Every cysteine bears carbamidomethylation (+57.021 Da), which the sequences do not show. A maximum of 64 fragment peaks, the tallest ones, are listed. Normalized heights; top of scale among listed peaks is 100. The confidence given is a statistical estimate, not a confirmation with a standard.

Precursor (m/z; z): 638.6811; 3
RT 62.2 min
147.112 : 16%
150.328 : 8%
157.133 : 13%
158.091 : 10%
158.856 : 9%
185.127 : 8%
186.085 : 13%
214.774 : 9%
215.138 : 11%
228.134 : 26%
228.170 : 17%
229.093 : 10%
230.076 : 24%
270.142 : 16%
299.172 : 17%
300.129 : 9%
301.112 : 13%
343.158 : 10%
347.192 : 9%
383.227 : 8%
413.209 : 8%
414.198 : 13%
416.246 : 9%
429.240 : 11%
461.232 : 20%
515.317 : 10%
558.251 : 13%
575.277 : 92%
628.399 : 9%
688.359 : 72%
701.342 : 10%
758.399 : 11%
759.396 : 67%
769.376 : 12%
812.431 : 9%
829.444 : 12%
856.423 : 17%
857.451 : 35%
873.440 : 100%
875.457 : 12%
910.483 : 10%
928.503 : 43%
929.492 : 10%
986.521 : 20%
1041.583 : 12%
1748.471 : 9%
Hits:
* VKTSVLNDALNAINNAEK, confident
Mods: none
Bond coverage: 13 of 17
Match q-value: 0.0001
Source protein: 40S ribosomal protein S22 (ASPBRDRAFT_72679, A0A1L9URM4)
Location: 2-19
Neutral mass: 1913.021 Da
Residues the ladder does not order: V1-K2, T3-S4, N7-D8, A16-E17
What each peak is: 147.112 y_1 | 157.133 AL-CO internal | 158.091 NA-CO internal | 185.127 AL internal | 186.085 NA internal | 228.134 LN internal | 228.170 b_2 | 229.093 NN internal | 230.076 ND internal | 299.172 ALN internal | 300.129 NNA internal | 301.112 NDA internal | 343.158 LND internal | 347.192 y_3 | 413.209 NAIN internal | 414.198 LNDA internal | 416.246 b_4 | 429.240 b_8^2 | 461.232 y_4 | 515.317 b_5 | 558.251 y_5-NH3 | 575.277 y_5 | 628.399 b_6 | 688.359 y_6 | 759.396 y_7 | 873.440 y_8 | 875.457 b_17-H2O^2 | 928.503 b_9 | 986.521 y_9 | 1041.583 b_10

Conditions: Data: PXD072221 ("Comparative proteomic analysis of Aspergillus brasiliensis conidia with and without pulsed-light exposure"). Sample species: Aspergillus brasiliensis CBS 101740. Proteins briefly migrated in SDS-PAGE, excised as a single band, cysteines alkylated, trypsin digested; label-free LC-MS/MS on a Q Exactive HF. Conditions of this sample: strain: CBS 101740; material: conidia; treatment: pulsed light; dose: 1.24 J/cm2. Enzymatic digestion was performed using trypsin. Data acquired on Q Exactive HF.